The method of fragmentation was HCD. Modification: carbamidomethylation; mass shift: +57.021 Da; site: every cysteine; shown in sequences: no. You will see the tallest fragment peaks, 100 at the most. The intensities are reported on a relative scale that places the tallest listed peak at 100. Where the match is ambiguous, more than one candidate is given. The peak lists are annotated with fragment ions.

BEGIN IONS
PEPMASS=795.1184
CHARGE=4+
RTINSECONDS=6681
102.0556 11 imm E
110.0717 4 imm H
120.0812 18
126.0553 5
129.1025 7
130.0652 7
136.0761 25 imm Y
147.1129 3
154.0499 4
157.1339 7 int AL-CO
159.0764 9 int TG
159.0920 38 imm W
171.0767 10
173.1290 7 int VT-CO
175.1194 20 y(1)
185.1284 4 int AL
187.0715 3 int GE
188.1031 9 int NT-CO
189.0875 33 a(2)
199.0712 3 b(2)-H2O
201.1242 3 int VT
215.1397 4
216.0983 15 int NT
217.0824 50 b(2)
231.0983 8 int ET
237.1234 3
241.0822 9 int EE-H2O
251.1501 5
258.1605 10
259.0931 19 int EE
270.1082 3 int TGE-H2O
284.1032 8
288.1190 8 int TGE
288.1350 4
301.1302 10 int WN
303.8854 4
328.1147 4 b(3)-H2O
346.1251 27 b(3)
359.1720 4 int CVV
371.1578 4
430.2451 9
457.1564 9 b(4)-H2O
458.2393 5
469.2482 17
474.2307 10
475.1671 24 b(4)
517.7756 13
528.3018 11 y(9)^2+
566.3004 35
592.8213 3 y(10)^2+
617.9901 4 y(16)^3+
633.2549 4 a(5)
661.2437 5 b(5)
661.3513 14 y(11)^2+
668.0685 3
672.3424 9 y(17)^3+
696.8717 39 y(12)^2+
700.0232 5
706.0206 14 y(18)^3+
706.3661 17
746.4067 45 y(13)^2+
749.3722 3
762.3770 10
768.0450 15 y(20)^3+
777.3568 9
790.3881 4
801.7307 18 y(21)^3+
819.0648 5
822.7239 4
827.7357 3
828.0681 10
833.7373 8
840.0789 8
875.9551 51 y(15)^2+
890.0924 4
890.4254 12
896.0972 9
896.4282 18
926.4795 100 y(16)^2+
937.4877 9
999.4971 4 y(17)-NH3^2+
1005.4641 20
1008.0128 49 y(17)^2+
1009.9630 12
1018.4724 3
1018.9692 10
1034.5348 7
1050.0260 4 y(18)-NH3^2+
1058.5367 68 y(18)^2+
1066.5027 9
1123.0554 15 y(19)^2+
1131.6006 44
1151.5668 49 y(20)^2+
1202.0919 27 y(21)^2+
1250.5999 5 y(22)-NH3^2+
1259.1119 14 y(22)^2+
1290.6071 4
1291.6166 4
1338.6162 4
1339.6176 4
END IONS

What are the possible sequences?
SEEEWNTGETYTCVVAHEALPNRVTER - 99%

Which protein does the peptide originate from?
Immunoglobulin heavy constant mu (IGHM, P01871), residues 401 to 427.